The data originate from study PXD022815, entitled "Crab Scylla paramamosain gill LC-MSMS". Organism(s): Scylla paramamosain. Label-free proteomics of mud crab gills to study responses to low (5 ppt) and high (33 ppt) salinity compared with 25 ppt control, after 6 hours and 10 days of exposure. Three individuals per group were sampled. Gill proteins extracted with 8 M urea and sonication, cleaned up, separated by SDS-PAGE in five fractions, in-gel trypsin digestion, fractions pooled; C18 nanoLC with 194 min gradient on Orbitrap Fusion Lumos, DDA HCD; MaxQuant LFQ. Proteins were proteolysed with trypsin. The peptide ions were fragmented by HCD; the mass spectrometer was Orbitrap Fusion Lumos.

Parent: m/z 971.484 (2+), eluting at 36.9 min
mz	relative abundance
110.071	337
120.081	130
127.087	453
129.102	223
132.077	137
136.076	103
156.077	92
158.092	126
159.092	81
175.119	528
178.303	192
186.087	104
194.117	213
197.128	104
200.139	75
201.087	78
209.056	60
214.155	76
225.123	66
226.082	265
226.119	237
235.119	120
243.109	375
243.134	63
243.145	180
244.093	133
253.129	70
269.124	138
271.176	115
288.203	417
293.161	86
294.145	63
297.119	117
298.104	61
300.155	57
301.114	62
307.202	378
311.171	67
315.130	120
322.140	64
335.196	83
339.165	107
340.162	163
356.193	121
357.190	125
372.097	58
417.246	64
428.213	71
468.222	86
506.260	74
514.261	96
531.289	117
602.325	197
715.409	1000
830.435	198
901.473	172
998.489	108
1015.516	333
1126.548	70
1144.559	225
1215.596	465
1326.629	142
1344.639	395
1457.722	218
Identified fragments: 158.092: y1-NH3; 175.119: y1; 186.087: internal NA; 201.087: internal EA; 225.123: internal LE-H2O; 226.082: internal EN-H2O; 226.119: b2-NH3; 243.109: internal NQ; 243.134: internal LE; 243.145: b2; 244.093: internal EN; 271.176: y2-NH3; 288.203: y2; 297.119: internal AEN-H2O; 300.155: internal ADL; 301.114: internal NAD; 315.130: internal AEN; 340.162: b3-NH3; 356.193: internal NQL; 357.190: b3; 417.246: y3; 428.213: internal LANE; 468.222: b4-NH3; 514.261: y4-NH3; 531.289: y4; 602.325: y5; 715.409: y6; 830.435: y7; 901.473: y8; 998.489: y9-NH3; 1015.516: y9; 1126.548: y10-H2O; 1144.559: y10; 1215.596: y11; 1326.629: y12-H2O; 1344.639: y12; 1457.722: y13
Matches:
1) AK[+43.0058]NQLEAENADLANELR, 70%
2) [+43.0058]-AKNQLEAENADLANELR, 20%
Protein match: Myosin motor domain-containing protein (O3P69_018921, A0AAW0SHC1)